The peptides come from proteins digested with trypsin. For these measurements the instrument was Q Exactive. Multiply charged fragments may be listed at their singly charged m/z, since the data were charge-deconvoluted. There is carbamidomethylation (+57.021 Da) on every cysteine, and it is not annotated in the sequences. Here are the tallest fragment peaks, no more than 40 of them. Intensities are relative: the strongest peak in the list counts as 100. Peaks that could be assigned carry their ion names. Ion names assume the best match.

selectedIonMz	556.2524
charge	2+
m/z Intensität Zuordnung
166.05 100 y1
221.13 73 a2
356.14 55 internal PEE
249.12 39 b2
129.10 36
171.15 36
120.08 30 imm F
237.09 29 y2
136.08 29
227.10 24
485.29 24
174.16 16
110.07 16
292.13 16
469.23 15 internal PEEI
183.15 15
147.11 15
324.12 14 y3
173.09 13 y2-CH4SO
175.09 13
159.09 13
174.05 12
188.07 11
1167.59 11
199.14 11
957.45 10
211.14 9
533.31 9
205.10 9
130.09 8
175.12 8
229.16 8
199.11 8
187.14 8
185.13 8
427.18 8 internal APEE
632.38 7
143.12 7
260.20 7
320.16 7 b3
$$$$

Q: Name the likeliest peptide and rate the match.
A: TFAPEEISAM[Oxidation] [99%]

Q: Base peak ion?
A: The peak at m/z 166.05 is the ion y1, which here means the last residue (M), charge 1+.

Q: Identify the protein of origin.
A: Endoplasmic reticulum chaperone BiP (Hspa5, P20029), residues 140 to 149.